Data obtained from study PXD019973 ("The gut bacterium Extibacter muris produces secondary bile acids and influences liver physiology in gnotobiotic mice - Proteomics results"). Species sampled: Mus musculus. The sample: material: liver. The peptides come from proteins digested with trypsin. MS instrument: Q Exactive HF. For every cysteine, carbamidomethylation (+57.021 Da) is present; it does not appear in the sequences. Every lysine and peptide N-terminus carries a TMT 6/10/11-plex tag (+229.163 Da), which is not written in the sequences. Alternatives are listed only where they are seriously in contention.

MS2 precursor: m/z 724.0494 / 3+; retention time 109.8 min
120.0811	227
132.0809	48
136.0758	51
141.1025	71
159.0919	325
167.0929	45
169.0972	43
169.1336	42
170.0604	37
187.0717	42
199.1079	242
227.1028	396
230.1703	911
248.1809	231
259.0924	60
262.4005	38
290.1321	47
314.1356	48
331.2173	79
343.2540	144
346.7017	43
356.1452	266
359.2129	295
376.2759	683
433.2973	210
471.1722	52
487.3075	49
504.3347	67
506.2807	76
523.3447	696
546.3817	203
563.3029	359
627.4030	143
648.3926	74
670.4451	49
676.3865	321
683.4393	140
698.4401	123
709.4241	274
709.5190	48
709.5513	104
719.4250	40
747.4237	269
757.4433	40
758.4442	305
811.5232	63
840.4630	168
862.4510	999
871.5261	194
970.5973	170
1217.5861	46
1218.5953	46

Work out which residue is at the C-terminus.
K, lysine.

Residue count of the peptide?
Its length is 14 residues.

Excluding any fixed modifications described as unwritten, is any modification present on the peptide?
No, none.

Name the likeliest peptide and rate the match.
EFGIADPEEIMWFK (99%)

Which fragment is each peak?
y1 = 376.2759; y2 = 523.3447; y3 = 709.4241; y4 = 840.4630; b1 = 359.2129; b2 = 506.2807; b3 = 563.3029; b4 = 676.3865; b5 = 747.4237; b6 = 862.4510; b9 = 1217.5861; y3-17^2+ = 346.7017; a1 = 331.2173; a4 = 648.3926; a5 = 719.4250; internal AD = 187.0717; internal PE-28 = 199.1079; internal PE = 227.1028; internal EE = 259.0924; internal PEE = 356.1452; internal DPEE = 471.1722; imm F = 120.0811; imm W = 159.0919; whole tag = 230.1703; b9 M+1 = 1218.5953
Probable second peptide in the scan: LLGNMIVIVLGHHLGK, 3+, precursor 724.79. Ions: y2 = 433.2973; y3 = 546.3817; b4 = 627.4030; y4 = 683.4393; b5 = 758.4442; b6 = 871.5261; b7 = 970.5973